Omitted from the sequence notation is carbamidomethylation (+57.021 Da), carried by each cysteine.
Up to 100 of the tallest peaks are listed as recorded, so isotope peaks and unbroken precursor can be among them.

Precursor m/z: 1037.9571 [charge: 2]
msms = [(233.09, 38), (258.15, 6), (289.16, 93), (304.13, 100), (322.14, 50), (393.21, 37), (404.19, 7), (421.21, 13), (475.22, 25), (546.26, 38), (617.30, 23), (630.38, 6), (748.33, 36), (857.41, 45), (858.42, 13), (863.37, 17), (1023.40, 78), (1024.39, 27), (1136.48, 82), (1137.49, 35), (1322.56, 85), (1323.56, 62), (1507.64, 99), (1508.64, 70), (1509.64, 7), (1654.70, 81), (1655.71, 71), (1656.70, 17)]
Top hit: YSAVFGQWLCDMAAADNR
Estimated confidence: confident, 99%
Alternative assignments: none
Modifications: only the fixed ones
Formula: C90H131N25O28S2
Precursor mass error: -1.9 ppm
Matched intensity: 94%
Bonds covered: 13 of 17
Protein: 1-deoxy-D-xylulose-5-phosphate synthase (dxs, Q88QG7)
Precursor neutral mass: 2073.900 Da
Order taken from the database: Y1-A3, G6-Q7, N17-R18
Annotated peaks:
b2-H2O: 233.09
y2: 289.16
b3-H2O: 304.13
b3: 322.14
a4: 393.21
y3: 404.19
b4: 421.21
y4: 475.22
y5: 546.26
y6: 617.30
y7: 748.33
y8: 863.37
y9: 1023.40
y9 M+1: 1024.39
y10: 1136.48
y10 M+1: 1137.49
y11: 1322.56
y11 M+1: 1323.56
y13: 1507.64
y13 M+1: 1508.64
y13 M+2: 1509.64
y14: 1654.70
y14 M+1: 1655.71
y14 M+2: 1656.70

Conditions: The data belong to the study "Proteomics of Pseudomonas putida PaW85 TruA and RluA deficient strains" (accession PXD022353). Taxonomy: Pseudomonas putida KT2440. Conditions of this sample: strain: PaW85 (KT2440 isogenic); material: whole cells; genotype: truA deletion; medium: M9 glucose + casamino acids; time: mid-log phase. Enzyme used for proteolysis: trypsin. Source instrument: LTQ Orbitrap XL.